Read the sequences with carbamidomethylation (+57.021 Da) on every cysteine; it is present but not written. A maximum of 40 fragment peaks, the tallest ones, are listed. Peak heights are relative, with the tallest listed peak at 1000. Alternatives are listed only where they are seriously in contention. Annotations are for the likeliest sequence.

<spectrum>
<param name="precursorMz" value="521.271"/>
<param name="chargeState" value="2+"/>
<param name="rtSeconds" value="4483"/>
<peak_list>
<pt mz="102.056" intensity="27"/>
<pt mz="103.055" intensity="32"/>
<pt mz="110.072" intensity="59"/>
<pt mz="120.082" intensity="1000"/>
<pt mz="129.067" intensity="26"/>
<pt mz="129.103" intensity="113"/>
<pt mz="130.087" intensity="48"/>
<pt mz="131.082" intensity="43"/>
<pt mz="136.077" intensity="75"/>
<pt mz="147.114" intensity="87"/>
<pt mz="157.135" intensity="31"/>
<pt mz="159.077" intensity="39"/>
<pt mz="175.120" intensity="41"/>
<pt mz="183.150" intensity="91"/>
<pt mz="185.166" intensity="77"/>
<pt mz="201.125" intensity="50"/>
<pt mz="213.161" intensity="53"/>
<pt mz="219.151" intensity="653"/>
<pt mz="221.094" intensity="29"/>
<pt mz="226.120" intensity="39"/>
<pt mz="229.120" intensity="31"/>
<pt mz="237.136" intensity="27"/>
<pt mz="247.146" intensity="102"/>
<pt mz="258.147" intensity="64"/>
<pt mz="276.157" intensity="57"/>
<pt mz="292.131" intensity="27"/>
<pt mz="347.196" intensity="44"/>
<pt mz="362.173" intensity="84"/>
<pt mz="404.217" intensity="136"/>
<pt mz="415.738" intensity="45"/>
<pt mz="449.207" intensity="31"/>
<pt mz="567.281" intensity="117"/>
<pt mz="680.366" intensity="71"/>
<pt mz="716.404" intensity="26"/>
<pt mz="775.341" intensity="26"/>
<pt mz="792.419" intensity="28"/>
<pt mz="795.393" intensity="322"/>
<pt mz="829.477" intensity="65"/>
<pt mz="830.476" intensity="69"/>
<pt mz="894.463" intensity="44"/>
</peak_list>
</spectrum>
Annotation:
* 147.114 = y1
* 276.157 = y2
* 347.196 = y3
* 404.217 = y4
* 567.281 = y5
* 680.366 = y6
* 795.393 = y7
* 894.463 = y8
* 247.146 = b2
* 362.173 = b3
* 129.103 = y1-H2O
* 130.087 = y1-NH3
* 258.147 = y2-H2O
* 219.151 = a2
* 129.067 = internal GA
* 201.125 = internal DL-CO
* 221.094 = internal YG
* 229.120 = internal DL
* 292.131 = internal YGA
* 449.207 = internal DLYG
* 120.082 = F immonium
* 136.077 = Y immonium
Leading candidate: FVDLYGAQ[Deamidated]K (high)
Modifications: deamidation on Q8 | Intensity explained: 80% | Backbone bonds with an ion: 8 of 8 | Protein match: Trifunctional enzyme subunit alpha, mitochondrial (HADHA, P40939) | Position in protein: 720-728 | Organism: Homo sapiens | Residues the ladder does not order: none

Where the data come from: Source organism: Homo sapiens. The sample: method: Q Exactive, LC-MS/MS. The proteins had been digested by trypsin. Peptide fragmentation: HCD.